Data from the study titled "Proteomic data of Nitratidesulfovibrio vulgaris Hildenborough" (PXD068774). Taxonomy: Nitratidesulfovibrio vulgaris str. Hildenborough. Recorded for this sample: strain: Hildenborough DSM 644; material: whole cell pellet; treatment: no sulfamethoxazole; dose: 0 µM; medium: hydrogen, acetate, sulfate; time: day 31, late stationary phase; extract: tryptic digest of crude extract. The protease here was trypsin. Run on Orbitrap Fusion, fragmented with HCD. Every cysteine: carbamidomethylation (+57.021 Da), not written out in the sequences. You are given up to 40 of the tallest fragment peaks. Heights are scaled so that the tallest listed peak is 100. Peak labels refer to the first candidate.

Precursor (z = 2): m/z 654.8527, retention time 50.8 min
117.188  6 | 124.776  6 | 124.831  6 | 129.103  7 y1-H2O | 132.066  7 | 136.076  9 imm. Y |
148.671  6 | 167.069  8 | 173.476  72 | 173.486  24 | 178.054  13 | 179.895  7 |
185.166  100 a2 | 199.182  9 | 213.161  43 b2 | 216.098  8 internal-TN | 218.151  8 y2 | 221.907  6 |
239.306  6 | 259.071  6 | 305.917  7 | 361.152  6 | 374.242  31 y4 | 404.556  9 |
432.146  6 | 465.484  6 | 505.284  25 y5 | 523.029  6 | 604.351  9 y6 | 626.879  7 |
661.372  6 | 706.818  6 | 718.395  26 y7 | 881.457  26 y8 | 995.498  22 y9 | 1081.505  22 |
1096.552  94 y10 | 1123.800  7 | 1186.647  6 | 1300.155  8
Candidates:
  VITNYNVMGVAK 99%
Mods: none
Matched intensity: 59%
Bond coverage: 8 of 11
Protein: Enoyl-[acyl-carrier-protein] reductase [NADH] (fabI, Q72DY5)
Position in protein: 150-161
Taxon: Nitratidesulfovibrio vulgaris
Precursor neutral mass: 1307.691 Da
Order not fixed by the main ion series: V1-I2, G9-V10, A11-K12